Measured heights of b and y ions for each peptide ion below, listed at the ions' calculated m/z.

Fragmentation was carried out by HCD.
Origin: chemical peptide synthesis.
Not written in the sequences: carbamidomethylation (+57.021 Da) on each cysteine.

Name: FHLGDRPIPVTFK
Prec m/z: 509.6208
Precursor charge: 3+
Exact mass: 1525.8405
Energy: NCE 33
# | mz | Int. | ion
--- | --- | --- | ---
1 | 147.113 | 7539 | y1
2 | 285.135 | 10000 | b2
3 | 294.181 | 3384 | y2
4 | 363.688 | 541 | b6^2
5 | 395.229 | 1964 | y3
6 | 398.219 | 1393 | b3
7 | 468.756 | 1122 | b8^2
8 | 479.298 | 792 | y8^2
9 | 517.283 | 975 | b9^2
10 | 565.322 | 3035 | y10^2
11 | 566.817 | 1058 | b10^2
12 | 591.350 | 1744 | y5
13 | 621.864 | 6968 | y11^2
14 | 690.393 | 828 | y12^2
15 | 704.434 | 8340 | y6
16 | 801.487 | 762 | y7
17 | 936.505 | 569 | b8
18 | 1129.636 | 201 | y10
19 | 1233.674 | 289 | b11

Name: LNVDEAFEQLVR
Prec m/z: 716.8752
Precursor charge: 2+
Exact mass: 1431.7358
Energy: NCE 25
# | mz | Int. | ion
--- | --- | --- | ---
1 | 175.119 | 2000 | y1
2 | 228.134 | 10000 | b2
3 | 274.187 | 1600 | y2
4 | 327.203 | 2300 | b3
5 | 387.271 | 1100 | y3
6 | 442.230 | 1400 | b4
7 | 515.330 | 1700 | y4
8 | 571.272 | 1200 | b5
9 | 603.312 | 800 | y10^2
10 | 642.309 | 1200 | b6
11 | 644.373 | 3101 | y5
12 | 660.333 | 500 | y11^2
13 | 789.378 | 400 | b7
14 | 791.441 | 6001 | y6
15 | 862.478 | 5400 | y7
16 | 918.420 | 300 | b8
17 | 991.521 | 3301 | y8
18 | 1046.479 | 300 | b9
19 | 1106.548 | 7998 | y9
20 | 1159.563 | 300 | b10
21 | 1205.616 | 4900 | y10
22 | 1258.631 | 300 | b11
23 | 1319.659 | 400 | y11

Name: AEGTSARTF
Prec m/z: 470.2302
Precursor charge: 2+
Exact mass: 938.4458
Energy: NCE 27
# | mz | Int. | ion
--- | --- | --- | ---
1 | 166.086 | 300 | y1
2 | 201.087 | 3701 | b2
3 | 258.108 | 600 | b3
4 | 267.134 | 200 | y2
5 | 359.156 | 300 | b4
6 | 423.235 | 400 | y3
7 | 434.712 | 100 | y8^2
8 | 494.272 | 900 | y4
9 | 581.304 | 2700 | y5
10 | 673.326 | 100 | b7
11 | 682.352 | 1000 | y6
12 | 739.373 | 10000 | y7
13 | 868.416 | 300 | y8

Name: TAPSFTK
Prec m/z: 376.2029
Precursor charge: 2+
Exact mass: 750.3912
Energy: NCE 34
# | mz | Int. | ion
--- | --- | --- | ---
1 | 147.113 | 10000 | y1
2 | 173.092 | 413 | b2
3 | 357.177 | 3413 | b4
4 | 504.245 | 358 | b5
5 | 650.351 | 4280 | y6

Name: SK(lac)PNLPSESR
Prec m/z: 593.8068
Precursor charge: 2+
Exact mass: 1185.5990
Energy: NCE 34
# | mz | Int. | ion
--- | --- | --- | ---
1 | 175.119 | 574 | y1
2 | 262.151 | 578 | y2
3 | 288.155 | 1324 | b2
4 | 344.685 | 20 | y6^2
5 | 385.208 | 52 | b3
6 | 391.194 | 49 | y3
7 | 450.233 | 657 | y8^2
8 | 499.251 | 19 | b4
9 | 550.291 | 112 | y9^2
10 | 575.278 | 2808 | y5
11 | 612.335 | 43 | b5
12 | 688.362 | 788 | y6
13 | 802.405 | 742 | y7
14 | 899.458 | 10000 | y8

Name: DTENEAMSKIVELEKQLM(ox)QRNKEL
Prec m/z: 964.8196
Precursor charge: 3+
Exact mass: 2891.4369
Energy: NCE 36
# | mz | Int. | ion
--- | --- | --- | ---
1 | 132.102 | 1818 | y1
2 | 217.082 | 10000 | b2
3 | 346.124 | 3408 | b3
4 | 389.239 | 1818 | y3
5 | 460.167 | 5229 | b4
6 | 503.282 | 1136 | y4
7 | 589.210 | 7046 | b5
8 | 652.361 | 3181 | y10^2
9 | 659.383 | 3181 | y5
10 | 660.247 | 3635 | b6
11 | 773.424 | 3408 | y12^2
12 | 787.442 | 4546 | y6
13 | 887.480 | 4092 | y14^2
14 | 934.477 | 3635 | y7
15 | 944.022 | 3181 | y15^2
16 | 1047.562 | 3181 | y8
17 | 1051.586 | 4546 | y17^2
18 | 1117.106 | 5684 | y18^2
19 | 1119.499 | 1818 | b10
20 | 1152.624 | 4092 | y19^2
21 | 1175.620 | 3181 | y9
22 | 1303.715 | 2273 | y10

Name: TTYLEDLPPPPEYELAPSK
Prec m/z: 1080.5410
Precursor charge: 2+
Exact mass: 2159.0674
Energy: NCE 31
# | mz | Int. | ion
--- | --- | --- | ---
1 | 203.103 | 100 | b2
2 | 331.198 | 900 | y3
3 | 366.166 | 1000 | b3
4 | 402.235 | 300 | y4
5 | 479.250 | 700 | b4
6 | 515.319 | 100 | y5
7 | 565.790 | 200 | y10^2
8 | 608.293 | 400 | b5
9 | 614.316 | 300 | y11^2
10 | 644.361 | 100 | y6
11 | 662.843 | 1100 | y12^2
12 | 723.320 | 1400 | b6
13 | 807.425 | 200 | y7
14 | 836.404 | 500 | b7
15 | 933.456 | 100 | b8
16 | 1033.520 | 200 | y9
17 | 1130.573 | 1700 | y10
18 | 1227.626 | 2000 | y11
19 | 1324.678 | 10000 | y12
20 | 1437.762 | 300 | y13
21 | 1552.789 | 100 | y14

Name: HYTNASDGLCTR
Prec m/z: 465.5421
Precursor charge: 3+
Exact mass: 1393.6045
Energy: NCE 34
# | mz | Int. | ion
--- | --- | --- | ---
1 | 175.119 | 2817 | y1
2 | 218.602 | 200 | y3^2
3 | 258.614 | 242 | b4^2
4 | 275.144 | 297 | y4^2
5 | 276.167 | 1949 | y2
6 | 294.132 | 174 | b5^2
7 | 301.130 | 5835 | b2
8 | 402.177 | 1542 | b3
9 | 436.197 | 10000 | y3
10 | 516.220 | 5605 | b4
11 | 549.281 | 1921 | y4
12 | 587.257 | 4441 | b5
13 | 606.303 | 8228 | y5
14 | 674.289 | 303 | b6
15 | 721.330 | 5938 | y6
16 | 789.316 | 156 | b7
17 | 808.362 | 1796 | y7
18 | 846.338 | 859 | b8
19 | 879.399 | 114 | y8

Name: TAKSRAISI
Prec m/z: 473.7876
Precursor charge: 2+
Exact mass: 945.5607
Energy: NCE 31
# | mz | Int. | ion
--- | --- | --- | ---
1 | 132.102 | 1801 | y1
2 | 173.092 | 2800 | b2
3 | 219.134 | 3501 | y2
4 | 308.182 | 700 | b6^2
5 | 364.724 | 1400 | b7^2
6 | 387.745 | 5400 | y7^2
7 | 408.240 | 1100 | b8^2
8 | 423.264 | 2500 | y8^2
9 | 544.320 | 300 | b5
10 | 559.356 | 700 | y5
11 | 615.357 | 800 | b6
12 | 646.388 | 8301 | y6
13 | 728.441 | 2100 | b7
14 | 774.483 | 10000 | y7
15 | 815.473 | 800 | b8
16 | 845.520 | 1200 | y8

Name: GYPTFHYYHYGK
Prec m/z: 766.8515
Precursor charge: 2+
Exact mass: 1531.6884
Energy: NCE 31
# | mz | Int. | ion
--- | --- | --- | ---
1 | 147.113 | 600 | y1
2 | 204.134 | 2300 | y2
3 | 221.092 | 500 | b2
4 | 318.145 | 200 | b3
5 | 367.198 | 2800 | y3
6 | 419.193 | 200 | b4
7 | 484.225 | 1000 | y7^2
8 | 504.257 | 1801 | y4
9 | 557.759 | 1801 | y8^2
10 | 583.756 | 800 | b9^2
11 | 608.283 | 900 | y9^2
12 | 656.809 | 10000 | y10^2
13 | 667.320 | 1500 | y5
14 | 703.320 | 300 | b6
15 | 738.341 | 200 | y11^2
16 | 830.383 | 2500 | y6
17 | 866.383 | 500 | b7
18 | 967.442 | 3201 | y7
19 | 1029.447 | 500 | b8
20 | 1114.510 | 1500 | y8
21 | 1166.505 | 1000 | b9
22 | 1215.558 | 1500 | y9
23 | 1312.611 | 1600 | y10
24 | 1329.569 | 200 | b10

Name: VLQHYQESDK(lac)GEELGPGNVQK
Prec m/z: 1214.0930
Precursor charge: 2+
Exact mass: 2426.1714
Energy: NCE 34
# | mz | Int. | ion
--- | --- | --- | ---
1 | 275.171 | 4031 | y2
2 | 341.218 | 2067 | b3
3 | 374.240 | 2410 | y3
4 | 478.277 | 5352 | b4
5 | 641.341 | 5811 | b5
6 | 642.357 | 7495 | y6
7 | 699.378 | 10000 | y7
8 | 769.399 | 3013 | b6
9 | 812.462 | 3799 | y8
10 | 898.442 | 2688 | b7
11 | 941.505 | 1725 | y9
12 | 1100.501 | 2380 | b9
13 | 1127.569 | 2416 | y11
14 | 1327.685 | 2252 | y12
15 | 1486.681 | 1940 | b12
16 | 1529.744 | 1970 | y14
17 | 1615.724 | 3625 | b13
18 | 1785.829 | 2416 | b15

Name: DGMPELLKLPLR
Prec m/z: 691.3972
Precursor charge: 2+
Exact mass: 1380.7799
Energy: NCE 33
# | mz | Int. | ion
--- | --- | --- | ---
1 | 173.056 | 200 | b2
2 | 175.119 | 900 | y1
3 | 304.096 | 500 | b3
4 | 385.256 | 1700 | y3
5 | 426.805 | 500 | y7^2
6 | 491.326 | 400 | y8^2
7 | 498.340 | 1700 | y4
8 | 530.192 | 300 | b5
9 | 539.853 | 10000 | y9^2
10 | 605.373 | 500 | y10^2
11 | 626.435 | 2600 | y5
12 | 633.884 | 800 | y11^2
13 | 643.276 | 300 | b6
14 | 739.519 | 2500 | y6
15 | 756.360 | 200 | b7
16 | 852.603 | 1700 | y7
17 | 981.646 | 800 | y8
18 | 997.539 | 200 | b9
19 | 1078.698 | 4500 | y9